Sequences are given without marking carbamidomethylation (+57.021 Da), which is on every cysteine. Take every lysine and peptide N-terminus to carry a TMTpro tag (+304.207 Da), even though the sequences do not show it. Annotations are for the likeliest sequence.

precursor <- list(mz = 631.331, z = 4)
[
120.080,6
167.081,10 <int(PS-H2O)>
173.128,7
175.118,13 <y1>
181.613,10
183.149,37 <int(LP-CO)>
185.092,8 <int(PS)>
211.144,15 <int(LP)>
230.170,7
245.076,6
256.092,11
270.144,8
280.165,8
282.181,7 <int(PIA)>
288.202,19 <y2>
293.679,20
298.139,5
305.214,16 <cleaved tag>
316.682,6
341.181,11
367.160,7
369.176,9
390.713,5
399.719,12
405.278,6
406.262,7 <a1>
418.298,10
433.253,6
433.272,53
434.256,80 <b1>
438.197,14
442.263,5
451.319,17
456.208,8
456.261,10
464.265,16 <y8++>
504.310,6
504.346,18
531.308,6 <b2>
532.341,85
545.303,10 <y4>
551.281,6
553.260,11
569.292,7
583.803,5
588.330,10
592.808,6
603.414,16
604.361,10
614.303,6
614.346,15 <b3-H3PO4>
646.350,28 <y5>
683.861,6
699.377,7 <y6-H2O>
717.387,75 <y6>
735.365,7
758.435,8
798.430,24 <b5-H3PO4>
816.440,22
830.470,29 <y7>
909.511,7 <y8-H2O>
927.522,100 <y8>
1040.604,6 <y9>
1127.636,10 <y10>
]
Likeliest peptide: EPT[Phospho]PSIASDISLPIATQELR
Confidence in the match: 0.60
Other candidates: EPTPS[Phospho]IASDISLPIATQELR - 0.25; EPTPSIAS[Phospho]DISLPIATQELR - 0.15
These differ only in where the modification sits.
Protein's organism: Homo sapiens
Measured neutral mass: 2521.295 Da

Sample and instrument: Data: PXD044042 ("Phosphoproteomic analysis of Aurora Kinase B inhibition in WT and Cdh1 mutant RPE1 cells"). The sample comes from Homo sapiens. The sample: strain: RPE1; material: cells; tmt mix: wild type and Cdh1 mutant, barasertib and untreated. Peptides were produced with trypsin as the protease. Recorded with HCD fragmentation (instrument: Orbitrap Eclipse).